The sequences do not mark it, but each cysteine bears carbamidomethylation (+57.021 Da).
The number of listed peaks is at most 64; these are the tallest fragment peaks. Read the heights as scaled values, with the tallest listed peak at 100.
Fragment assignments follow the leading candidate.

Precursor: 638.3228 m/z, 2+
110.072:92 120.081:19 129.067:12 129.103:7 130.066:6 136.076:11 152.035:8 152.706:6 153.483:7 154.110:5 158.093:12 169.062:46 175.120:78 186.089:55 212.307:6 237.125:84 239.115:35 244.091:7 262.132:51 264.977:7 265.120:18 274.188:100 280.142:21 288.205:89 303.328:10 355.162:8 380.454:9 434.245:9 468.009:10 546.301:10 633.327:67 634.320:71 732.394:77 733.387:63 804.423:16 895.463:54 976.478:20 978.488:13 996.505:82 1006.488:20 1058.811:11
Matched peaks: y1 +R (175.120), y2 +L (288.205), y5 +SEE (633.327), y6 +V (732.394), y7 +Y (895.463), y8 +T (996.505), b3 +AAH (280.142), y1-NH3 (158.093), y8-H2O (978.488), b3-H2O (262.132), internal TY-CO (237.125), internal HT (239.115), internal TY (265.120), immonium H (110.072), immonium Y (136.076)
Best match: AAHTYVSEELR
Estimated confidence: confident, 99%
Molecular formula: C55H86N16O19 | Mass error: +4.3 ppm | Matched intensity: 59% | Bond coverage: 6 of 10 | Protein's organism: Homo sapiens | Stretches of unproven order: A1-H3, S7-E9

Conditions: The sample was taken from Homo sapiens. Protease for the digest: trypsin. The technique used to fragment the peptides was HCD.